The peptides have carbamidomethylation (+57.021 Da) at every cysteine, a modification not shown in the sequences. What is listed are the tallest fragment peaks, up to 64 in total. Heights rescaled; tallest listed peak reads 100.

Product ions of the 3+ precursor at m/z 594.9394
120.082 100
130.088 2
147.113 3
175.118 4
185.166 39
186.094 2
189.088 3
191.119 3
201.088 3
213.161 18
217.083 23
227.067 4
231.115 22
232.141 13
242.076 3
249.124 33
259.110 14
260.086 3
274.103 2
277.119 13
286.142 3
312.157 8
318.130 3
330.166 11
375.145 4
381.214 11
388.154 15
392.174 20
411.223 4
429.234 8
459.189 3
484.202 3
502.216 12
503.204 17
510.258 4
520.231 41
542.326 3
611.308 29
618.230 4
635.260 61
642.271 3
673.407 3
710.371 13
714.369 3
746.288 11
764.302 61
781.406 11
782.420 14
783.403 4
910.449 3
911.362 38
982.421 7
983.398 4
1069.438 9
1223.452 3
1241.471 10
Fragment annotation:
y(1)	175.118
y(2)	232.141
y(3)	392.174
y(4)	520.231
y(5)	635.260
y(5)^2	318.130
y(6)	764.302
y(7)	911.362
y(8)	982.421
y(9)	1069.438
y(11)	1241.471
b(2)	213.161
b(4)	429.234
b(5)	542.326
b(7)	714.369
y(3)-NH3	375.145
y(4)-NH3	503.204
y(5)-NH3	618.230
y(6)-H2O	746.288
y(11)-H2O	1223.452
b(4)-H2O	411.223
b(8)-H2O	783.403
a(2)	185.166
int SE-CO	189.088
int SE	217.083
int GDS-H2O	242.076
int FE-CO	249.124
int FE-H2O	259.110
int GDS	260.086
int DSA	274.103
int FE	277.119
int LGD	286.142
int ISE-H2O	312.157
int ISE	330.166
immonium F	120.082
Interpretation: VISELGDSAFEDQCGR
P(correct): 0.99
Mods: only the fixed ones; Precursor error: +4.1 ppm; Backbone bonds with an ion: 12 of 15

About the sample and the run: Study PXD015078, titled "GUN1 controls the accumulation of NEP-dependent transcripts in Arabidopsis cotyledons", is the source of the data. The origin of the sample is Arabidopsis thaliana. Sample conditions: strain: Col-0; genotype: wild type; material: seedlings (cotyledons); treatment: none (no lincomycin); time: 6 days after sowing; extract: soluble protein fraction. For digestion, trypsin was used. MS used: Q Exactive.